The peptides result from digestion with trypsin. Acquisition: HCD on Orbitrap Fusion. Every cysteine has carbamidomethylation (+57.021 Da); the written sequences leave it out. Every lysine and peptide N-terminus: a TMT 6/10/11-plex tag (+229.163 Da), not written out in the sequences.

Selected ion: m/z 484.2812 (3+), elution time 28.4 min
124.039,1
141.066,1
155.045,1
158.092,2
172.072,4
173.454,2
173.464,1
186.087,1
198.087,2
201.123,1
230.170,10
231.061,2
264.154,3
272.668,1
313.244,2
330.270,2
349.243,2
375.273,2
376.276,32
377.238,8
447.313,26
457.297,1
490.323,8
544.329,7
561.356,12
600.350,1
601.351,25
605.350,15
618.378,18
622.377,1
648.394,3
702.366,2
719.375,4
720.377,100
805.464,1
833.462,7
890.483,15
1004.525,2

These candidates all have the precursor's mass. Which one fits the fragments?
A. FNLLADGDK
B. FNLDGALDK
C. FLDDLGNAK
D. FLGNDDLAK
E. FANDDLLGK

FLDDLGNAK, candidate C. Matched b and y fragment ions: 2 for A, 2 for B, 11 for C, 5 for D and 2 for E.

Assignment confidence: 99%
Identified fragments: 158.092 = int NA-CO, 172.072 = int GN, 186.087 = int NA, 230.170 = whole tag, 231.061 = int DD, 272.668 = y3-NH3 2+, 349.243 = a1, 376.276 = y1, 377.238 = b1, 447.313 = y2, 490.323 = b2, 544.329 = y3-NH3, 561.356 = y3, 601.351 = y4-NH3, 605.350 = b3, 618.378 = y4, 702.366 = b4-H2O, 720.377 = b4, 805.464 = a5, 833.462 = b5, 890.483 = b6, 1004.525 = b7